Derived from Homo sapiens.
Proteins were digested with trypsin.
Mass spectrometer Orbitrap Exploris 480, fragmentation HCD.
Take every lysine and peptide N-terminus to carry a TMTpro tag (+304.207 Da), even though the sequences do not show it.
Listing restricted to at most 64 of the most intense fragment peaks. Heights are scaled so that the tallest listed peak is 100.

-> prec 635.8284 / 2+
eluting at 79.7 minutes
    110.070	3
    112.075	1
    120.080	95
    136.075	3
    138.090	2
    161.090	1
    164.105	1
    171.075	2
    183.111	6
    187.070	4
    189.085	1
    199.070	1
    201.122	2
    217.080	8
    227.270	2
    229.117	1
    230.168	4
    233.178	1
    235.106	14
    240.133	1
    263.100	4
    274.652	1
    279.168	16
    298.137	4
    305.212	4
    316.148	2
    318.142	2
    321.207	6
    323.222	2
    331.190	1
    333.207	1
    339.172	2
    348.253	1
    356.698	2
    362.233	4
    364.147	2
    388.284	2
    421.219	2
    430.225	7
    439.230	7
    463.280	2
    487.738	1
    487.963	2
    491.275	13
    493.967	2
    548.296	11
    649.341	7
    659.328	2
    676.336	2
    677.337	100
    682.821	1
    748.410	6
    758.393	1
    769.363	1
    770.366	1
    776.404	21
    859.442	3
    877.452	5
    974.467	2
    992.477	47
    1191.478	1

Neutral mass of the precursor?
1269.642 Da, found by subtracting 1.00728 from the m/z and multiplying the difference by 2.

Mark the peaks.
120.08 (immonium F), 183.11 (internal SL-H2O), 187.07 (internal AD), 201.12 (internal SL), 235.11 (internal DF-CO), 263.10 (internal DF), 279.17 (y2), 298.14 (internal DSL-H2O), 305.21 (whole tag), 316.15 (internal DSL), 362.23 (b1), 548.30 (b3), 748.41 (b5), 859.44 (b6-H2O), 877.45 (b6), 974.47 (b7-H2O), 992.48 (b7)

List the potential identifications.
GADSLEDFL
Certainty: very high

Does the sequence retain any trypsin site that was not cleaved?
No missed sites.

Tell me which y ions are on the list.
y2.

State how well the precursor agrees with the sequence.
Calculation gives m/z 635.8279, hence an error of +0.7 ppm.